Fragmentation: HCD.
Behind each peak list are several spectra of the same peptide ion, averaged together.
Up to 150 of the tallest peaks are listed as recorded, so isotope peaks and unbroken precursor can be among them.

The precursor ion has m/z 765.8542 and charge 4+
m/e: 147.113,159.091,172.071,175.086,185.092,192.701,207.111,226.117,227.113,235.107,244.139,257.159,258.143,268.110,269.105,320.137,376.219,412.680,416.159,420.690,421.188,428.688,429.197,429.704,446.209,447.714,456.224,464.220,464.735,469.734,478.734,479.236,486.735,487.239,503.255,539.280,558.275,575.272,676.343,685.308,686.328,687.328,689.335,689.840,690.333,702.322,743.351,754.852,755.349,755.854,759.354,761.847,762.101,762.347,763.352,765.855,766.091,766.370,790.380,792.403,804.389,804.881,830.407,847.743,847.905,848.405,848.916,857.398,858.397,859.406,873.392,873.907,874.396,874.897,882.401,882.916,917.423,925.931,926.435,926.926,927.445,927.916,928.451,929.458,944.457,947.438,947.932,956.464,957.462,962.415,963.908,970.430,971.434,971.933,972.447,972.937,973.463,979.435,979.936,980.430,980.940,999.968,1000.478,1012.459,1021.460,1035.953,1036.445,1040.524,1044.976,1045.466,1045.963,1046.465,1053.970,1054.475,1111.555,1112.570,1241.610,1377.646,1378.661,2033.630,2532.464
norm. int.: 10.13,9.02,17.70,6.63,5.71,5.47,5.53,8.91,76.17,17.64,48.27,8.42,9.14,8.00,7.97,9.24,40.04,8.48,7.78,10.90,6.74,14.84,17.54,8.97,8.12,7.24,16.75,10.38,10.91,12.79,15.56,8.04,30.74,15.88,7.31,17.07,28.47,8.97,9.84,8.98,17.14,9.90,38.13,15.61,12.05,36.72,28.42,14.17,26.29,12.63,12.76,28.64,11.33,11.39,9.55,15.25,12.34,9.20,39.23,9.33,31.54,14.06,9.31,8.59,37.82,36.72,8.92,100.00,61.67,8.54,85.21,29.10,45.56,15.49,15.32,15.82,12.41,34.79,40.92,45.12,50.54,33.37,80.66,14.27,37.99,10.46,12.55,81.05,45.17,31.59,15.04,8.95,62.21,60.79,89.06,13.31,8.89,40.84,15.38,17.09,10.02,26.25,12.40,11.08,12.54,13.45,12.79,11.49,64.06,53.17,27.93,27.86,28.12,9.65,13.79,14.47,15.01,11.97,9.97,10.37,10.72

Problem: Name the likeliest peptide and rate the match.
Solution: SRW(+15.99)QQGNVFSC(+57.02)SVMHEALHNHYTQK
Chance of being right: 0.99

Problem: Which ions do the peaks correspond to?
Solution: 147.113: y1 +K, 376.219: y3 +TQ, 539.280: y4 +Y, 676.343: y5 +H, 226.117: y5 3+, 790.380: y6 +N, 927.445: y7 +H, 464.220: y7 2+, 1040.524: y8 +L, 1111.555: y9 +A, 1377.646: y11 +HE, 689.335: y11 2+, 754.852: y12 2+ +M, 804.389: y13 2+ +V, 847.905: y14 2+ +S, 927.916: y15 2+ +C(+57.02), 971.434: y16 2+ +S, 1044.976: y17 2+ +F, 244.139: b2 +SR, 446.209: b3 +W(+15.99), 702.322: b5 +QQ, 759.354: b6 +G, 873.392: b7 +N, 972.447: b8 +V, 486.735: b8 2+, 257.159: y2-H2O, 258.143: y2-NH3, 962.415: y16-H2O 2+, 1035.953: y17-H2O 2+, 227.113: b2-NH3, 685.308: b5-NH3, 428.688: b7-NH3 2+, 944.457: a8, 765.855: precursor 4+, 172.071: int(GN), 207.111: int(FS-CO), 235.107: int(FS), 269.105: int(MH), 487.239: int(RW(+15.99)Q), 159.091: immonium W, 689.840: y11 2+ M+1, 690.333: y11 2+ M+2, 804.881: y13 2+ M+1, 848.405: y14 2+ M+1, 848.916: y14 2+ M+2, 874.396: b7 M+1, 971.933: y16 2+ M+1, 973.463: b8 M+1, 1036.445: y17-H2O 2+ M+1, 1045.466: y17 2+ M+1, 1045.963: y17 2+ M+2, 1046.465: y17 2+ M+3, 1112.570: y9 M+1, 1378.661: y11 M+1

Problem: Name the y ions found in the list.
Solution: y1, y3, y4, y5, y6, y7, y8, y9, y11, y12, y13, y14, y15, y16 and y17.

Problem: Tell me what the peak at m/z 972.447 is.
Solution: The peak at m/z 972.447 is assigned to b8, which represents the first 8 residues (SRWQQGNV), charge 1+.